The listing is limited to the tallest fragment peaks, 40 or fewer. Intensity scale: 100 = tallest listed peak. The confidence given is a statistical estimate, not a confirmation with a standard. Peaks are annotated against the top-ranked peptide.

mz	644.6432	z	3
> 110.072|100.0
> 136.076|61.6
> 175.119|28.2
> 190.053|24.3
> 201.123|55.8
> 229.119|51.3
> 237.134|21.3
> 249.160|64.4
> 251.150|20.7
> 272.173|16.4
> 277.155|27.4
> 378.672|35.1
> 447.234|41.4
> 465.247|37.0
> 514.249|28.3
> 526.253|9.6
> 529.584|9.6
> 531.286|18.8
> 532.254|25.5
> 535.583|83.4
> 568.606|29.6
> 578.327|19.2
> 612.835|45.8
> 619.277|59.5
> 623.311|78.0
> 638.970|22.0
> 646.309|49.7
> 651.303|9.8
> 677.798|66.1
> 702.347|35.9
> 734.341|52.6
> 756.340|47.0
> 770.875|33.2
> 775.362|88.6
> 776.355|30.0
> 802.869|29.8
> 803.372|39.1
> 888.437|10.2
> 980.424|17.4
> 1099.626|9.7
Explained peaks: 175.119 (y1 +R) | 447.234 (y4 +GTN) | 619.277 (y6 +GD) | 756.340 (y7 +H) | 378.672 (y7 2+) | 677.798 (y12 2+) | 734.341 (y13 2+ +L) | 802.869 (y14 2+ +H) | 535.583 (y14 3+) | 568.606 (y15 3+ +V) | 229.119 (b2 +DL) | 465.247 (b4 +VH) | 578.327 (b5 +L) | 532.254 (b9 2+) | 702.347 (y13-CH4SO 2+) | 770.875 (y14-CH4SO 2+) | 201.123 (a2) | 623.311 (precursor-CH4SO 3+) | 638.970 (precursor-NH3 3+) | 237.134 (internal VH) | 251.150 (internal HL) | 110.072 (Imm-H) | 803.372 (y14 2+ iso1)
Best match: DLVHLSHNM(ox)LHGDGTNR
Conf.: very high, 99%
Calculated mass: 1930.9068 Da
Precursor mass error: +0.5 ppm
Bonds covered: 9 of 16
Protein: Carnitine O-palmitoyltransferase 2, mitochondrial (CPT2, P23786)
Location: 334-350
Neutral mass: 1930.908 Da
Residues whose order the peaks leave open: D1-L2, S6-M9, G12-D13, G14-N16

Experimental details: Sample origin: Homo sapiens. Experimental condition: method: Q Exactive, LC-MS/MS. Protease for the digest: trypsin. Peptides were fragmented with HCD.